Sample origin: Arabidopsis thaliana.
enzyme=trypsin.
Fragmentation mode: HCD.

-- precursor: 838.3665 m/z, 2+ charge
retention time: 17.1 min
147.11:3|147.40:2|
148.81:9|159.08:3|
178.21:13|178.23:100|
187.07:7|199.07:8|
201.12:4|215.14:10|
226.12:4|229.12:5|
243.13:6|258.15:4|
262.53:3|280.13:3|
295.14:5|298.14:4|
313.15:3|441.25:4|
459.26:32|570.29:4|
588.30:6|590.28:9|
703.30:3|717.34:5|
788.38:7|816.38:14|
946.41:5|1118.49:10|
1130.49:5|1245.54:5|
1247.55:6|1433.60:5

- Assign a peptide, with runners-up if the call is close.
  LEGEESNEAEEPSQK (almost certain)

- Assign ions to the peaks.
  y1 147.11, y4 459.26, y5 588.30, y6 717.34, y7 788.38, y10 1118.49, y11 1247.55, y13 1433.60, b2 243.13, y2-NH3 258.15, y4-H2O 441.25, y5-H2O 570.29, a2 215.14, int PSQ-H2O 295.14, int PSQ 313.15

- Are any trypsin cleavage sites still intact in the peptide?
  Zero.

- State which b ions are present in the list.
  b2.

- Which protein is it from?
  UBP1-associated protein 2A (UBA2A, Q9LES2), residues 7 to 21.